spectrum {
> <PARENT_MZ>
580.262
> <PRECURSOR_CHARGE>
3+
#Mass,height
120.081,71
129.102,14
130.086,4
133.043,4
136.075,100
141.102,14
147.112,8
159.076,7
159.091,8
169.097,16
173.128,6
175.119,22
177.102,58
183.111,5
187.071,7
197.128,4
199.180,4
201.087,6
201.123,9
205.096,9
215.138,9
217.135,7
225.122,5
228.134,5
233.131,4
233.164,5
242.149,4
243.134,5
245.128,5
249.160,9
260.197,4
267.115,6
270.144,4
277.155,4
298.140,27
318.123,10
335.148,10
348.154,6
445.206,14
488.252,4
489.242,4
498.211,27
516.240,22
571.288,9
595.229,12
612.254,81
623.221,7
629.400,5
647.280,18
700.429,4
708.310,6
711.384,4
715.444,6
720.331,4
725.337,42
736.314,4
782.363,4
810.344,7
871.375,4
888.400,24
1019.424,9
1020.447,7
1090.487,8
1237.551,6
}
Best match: GFPAEFAMYLNYC[Carbamidomethyl]R - almost certain
Calculated mass: 1737.7643 Da
Observed mass: 1737.764 Da
Fragment matches: 175.12 (y1); 335.15 (y2); 498.21 (y3); 612.25 (y4); 725.34 (y5); 888.40 (y6); 1090.49 (y8); 1237.55 (y9); 205.10 (b2); 720.33 (b7); 318.12 (y2-NH3); 595.23 (y4-NH3); 708.31 (y5-NH3); 871.38 (y6-NH3); 177.10 (a2); 141.10 (int. PA-CO); 169.10 (int. PA); 201.09 (int. AE); 217.14 (int. FP-CO); 228.13 (int. LN); 245.13 (int. FP); 249.16 (int. YL-CO); 277.16 (int. YL); 298.14 (int. PAE); 348.15 (int. AEF); 445.21 (int. FPAE); 516.24 (int. PAEFA); 647.28 (int. PAEFAM); 120.08 (imm. F); 133.04 (imm. C(cam)); 136.08 (imm. Y)

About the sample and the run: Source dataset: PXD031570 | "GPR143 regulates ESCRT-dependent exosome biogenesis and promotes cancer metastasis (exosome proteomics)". Species sampled: Homo sapiens. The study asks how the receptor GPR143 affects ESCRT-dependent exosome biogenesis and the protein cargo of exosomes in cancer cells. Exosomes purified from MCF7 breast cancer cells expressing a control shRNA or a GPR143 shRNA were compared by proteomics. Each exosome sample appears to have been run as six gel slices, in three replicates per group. Recorded for this sample: strain: MCF7; material: exosomes. Data were collected on Q Exactive.